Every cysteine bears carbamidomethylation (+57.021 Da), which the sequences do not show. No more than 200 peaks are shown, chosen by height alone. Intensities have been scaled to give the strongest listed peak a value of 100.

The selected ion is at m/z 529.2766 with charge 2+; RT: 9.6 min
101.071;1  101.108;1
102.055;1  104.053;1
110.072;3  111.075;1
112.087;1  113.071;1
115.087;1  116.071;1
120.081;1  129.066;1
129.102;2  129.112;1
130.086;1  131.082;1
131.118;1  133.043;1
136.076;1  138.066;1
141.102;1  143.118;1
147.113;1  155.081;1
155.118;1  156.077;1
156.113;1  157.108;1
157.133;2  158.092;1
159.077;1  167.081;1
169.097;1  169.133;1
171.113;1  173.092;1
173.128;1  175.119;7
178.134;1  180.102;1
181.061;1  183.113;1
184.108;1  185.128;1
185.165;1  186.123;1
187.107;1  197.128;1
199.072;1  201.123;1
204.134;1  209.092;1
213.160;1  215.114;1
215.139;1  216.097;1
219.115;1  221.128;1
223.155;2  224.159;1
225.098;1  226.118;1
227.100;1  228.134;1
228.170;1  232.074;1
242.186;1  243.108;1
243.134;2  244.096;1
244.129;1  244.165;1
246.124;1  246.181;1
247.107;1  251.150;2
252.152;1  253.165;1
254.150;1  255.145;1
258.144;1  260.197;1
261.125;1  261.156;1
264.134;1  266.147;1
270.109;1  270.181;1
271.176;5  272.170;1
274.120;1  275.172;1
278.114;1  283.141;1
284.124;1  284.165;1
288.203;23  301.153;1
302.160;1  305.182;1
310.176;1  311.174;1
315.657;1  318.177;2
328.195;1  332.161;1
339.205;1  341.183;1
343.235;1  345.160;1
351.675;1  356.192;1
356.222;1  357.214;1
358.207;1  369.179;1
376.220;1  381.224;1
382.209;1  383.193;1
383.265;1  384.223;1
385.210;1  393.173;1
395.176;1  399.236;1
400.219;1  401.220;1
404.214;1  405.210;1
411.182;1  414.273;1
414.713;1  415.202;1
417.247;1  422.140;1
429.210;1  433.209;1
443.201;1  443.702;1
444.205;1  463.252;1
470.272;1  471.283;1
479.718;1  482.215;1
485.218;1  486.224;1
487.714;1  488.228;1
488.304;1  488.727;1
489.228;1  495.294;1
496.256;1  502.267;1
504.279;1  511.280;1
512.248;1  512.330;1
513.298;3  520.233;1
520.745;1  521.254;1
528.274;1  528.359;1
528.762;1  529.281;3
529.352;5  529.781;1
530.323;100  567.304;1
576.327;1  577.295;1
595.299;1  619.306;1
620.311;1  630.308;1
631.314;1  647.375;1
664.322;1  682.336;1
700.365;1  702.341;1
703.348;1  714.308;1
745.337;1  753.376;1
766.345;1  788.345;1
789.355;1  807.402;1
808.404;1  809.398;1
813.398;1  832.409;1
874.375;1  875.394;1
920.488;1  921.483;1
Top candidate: HLCAISATGK (99%)
Modifications: only the fixed ones
Formula: C44H76N14O14S
Calculated monoisotopic mass: 1056.5386 Da
Error: +0.0 ppm
Explained intensity: 9%
Observed mass: 1056.539 Da
Residues whose order the peaks leave open: none
Peak annotations: 101.108 = imm(K), 110.072 = imm(H), 111.075 = imm(H)+i, 129.102 = y1-18, 130.086 = y1-17, 133.043 = imm(C(cam)), 147.113 = y1, 186.123 = y2-18, 187.107 = y2-17, 204.134 = y2, 223.155 = a2, 224.159 = a2+i, 251.150 = b2, 252.152 = b2+i, 305.182 = y3, 358.207 = y4-18, 376.220 = y4, 393.173 = b3-18, 411.182 = b3, 463.252 = y5, 482.215 = b4, 567.304 = a5, 577.295 = b5-18, 595.299 = b5, 647.375 = y7, 664.322 = b6-18, 682.336 = b6, 753.376 = b7, 807.402 = y8, 808.404 = y8+i, 920.488 = y9

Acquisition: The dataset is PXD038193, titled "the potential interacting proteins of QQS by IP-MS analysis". The origin of the sample is Arabidopsis thaliana. Recorded for this sample: material: anthers; time: flower stage 12-15; genotype: wild type; extract: anti-FLAG immunoprecipitation. The digest was prepared with trypsin. Run on LTQ, fragmented with HCD.